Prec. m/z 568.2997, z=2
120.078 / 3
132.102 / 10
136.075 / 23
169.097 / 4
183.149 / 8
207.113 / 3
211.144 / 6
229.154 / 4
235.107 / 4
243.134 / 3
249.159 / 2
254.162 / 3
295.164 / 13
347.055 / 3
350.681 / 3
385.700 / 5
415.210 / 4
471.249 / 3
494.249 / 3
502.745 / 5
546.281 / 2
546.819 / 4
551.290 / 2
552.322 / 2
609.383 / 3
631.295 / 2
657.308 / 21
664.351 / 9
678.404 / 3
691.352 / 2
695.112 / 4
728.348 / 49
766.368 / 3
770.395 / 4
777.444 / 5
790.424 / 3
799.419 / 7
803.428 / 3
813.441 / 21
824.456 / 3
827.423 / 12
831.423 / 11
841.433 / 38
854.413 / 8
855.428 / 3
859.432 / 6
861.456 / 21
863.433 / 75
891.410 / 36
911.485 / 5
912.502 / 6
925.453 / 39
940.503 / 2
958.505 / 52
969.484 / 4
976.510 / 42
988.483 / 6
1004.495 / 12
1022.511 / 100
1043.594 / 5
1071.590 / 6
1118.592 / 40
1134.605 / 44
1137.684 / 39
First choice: LPANRAM[+15.9949]AYL (almost certain)
PTMs: oxidation on M7; Molecular formula: C50H82N14O14S; Error: -0.6 ppm; Backbone bonds with an ion: 7 of 9; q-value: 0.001; Precursor neutral mass: 1134.585 Da; Residues whose order the peaks leave open: N4-R5, A6-M7
Annotation: y9 1022.51; y9-CH4SO 958.51; y8 925.45; b8 841.43; immonium Y 136.08; internal PANRAM[+15.9949] 657.31; a8 813.44; y8-CH4SO 861.46; y2 295.16; b9 1004.50; y1 132.10; a2 183.15; y7 854.41; b2 211.14; b9²⁺ 502.75; b7²⁺ 385.70; b7 770.40; b9-CH4SO 940.50; b5 552.32

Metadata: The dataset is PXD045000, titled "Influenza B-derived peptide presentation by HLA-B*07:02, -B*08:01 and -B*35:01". The origin of the sample is Homo sapiens. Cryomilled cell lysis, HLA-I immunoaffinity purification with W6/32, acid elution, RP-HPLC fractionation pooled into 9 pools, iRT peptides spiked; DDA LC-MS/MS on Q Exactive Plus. No protease digestion was performed before the peptides were measured.